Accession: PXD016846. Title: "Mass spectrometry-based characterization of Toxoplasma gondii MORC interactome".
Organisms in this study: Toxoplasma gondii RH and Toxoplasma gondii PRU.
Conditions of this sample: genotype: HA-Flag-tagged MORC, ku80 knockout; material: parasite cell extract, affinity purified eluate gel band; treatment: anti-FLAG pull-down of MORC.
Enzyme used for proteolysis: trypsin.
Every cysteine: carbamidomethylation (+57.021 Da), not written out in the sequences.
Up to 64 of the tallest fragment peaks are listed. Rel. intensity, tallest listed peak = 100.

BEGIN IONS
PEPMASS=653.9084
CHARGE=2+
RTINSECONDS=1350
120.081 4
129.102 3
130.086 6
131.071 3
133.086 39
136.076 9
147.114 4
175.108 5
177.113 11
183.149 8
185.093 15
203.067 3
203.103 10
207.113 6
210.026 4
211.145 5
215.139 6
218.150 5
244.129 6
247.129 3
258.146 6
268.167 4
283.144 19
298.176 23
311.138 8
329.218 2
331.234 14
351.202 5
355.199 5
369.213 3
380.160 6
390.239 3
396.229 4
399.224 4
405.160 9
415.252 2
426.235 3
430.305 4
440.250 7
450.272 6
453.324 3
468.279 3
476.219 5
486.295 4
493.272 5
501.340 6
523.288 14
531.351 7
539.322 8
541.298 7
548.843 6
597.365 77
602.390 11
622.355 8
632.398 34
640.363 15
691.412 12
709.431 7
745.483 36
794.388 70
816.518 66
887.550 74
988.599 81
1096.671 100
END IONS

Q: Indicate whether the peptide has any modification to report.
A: None.

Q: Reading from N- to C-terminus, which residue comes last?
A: Lysine (K)

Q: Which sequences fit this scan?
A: LPPNALVTLLQK - 0.98

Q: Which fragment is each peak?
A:
1096.671: y10
597.365: y11++
602.390: y5
183.149: a2
130.086: y1-NH3
501.340: y4
258.146: y2-NH3
548.843: y10++
211.145: b2
493.272: b5
147.114: y1
129.102: y1-H2O

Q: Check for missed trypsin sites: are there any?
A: Count: 0.

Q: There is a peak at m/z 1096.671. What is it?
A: The signal at m/z 1096.671 corresponds to y10, namely the last 10 residues (PNALVTLLQK), charge 1+.